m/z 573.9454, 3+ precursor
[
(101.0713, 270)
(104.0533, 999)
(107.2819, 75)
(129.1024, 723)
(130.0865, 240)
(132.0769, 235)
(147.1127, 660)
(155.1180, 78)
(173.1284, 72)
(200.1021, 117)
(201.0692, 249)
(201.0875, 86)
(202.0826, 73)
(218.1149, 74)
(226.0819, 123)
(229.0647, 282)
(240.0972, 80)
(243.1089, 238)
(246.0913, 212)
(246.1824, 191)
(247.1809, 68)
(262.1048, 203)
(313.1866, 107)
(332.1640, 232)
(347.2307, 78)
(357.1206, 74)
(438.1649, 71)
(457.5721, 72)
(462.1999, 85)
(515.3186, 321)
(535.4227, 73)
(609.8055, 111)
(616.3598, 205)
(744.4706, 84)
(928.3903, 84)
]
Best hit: MNQQEETDKTPATVK, probability 99%
Elemental formula: C70H118N20O28S
Theoretical neutral mass: 1718.8145 Da
Mass error: -0.1 ppm
Share of listed intensity explained: 67%
Backbone bonds with an ion: 8 of 14
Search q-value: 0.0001
Protein: Putative ATP-binding protein YdiF (ydiF, O05519)
Protein's organism: Bacillus subtilis
Observed mass: 1718.814 Da
Interpreted peaks:
ion	m/z
y1	147.1127
y2	246.1824
y3	347.2307
y5	515.3186
y6	616.3598
y7	744.4706
y11^2+	609.8055
b2	246.0913
y1-H2O	129.1024
y1-NH3	130.0865
b2-NH3	229.0647
b3-NH3	357.1206
int NQ	243.1089
immonium Q	101.0713
immonium M	104.0533

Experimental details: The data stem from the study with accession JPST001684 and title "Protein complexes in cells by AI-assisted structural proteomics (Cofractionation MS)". Sample from Bacillus subtilis subsp. subtilis str. 168. Sample details: strain: 168. Protein cleavage by trypsin. The mass spectrometer was Q Exactive.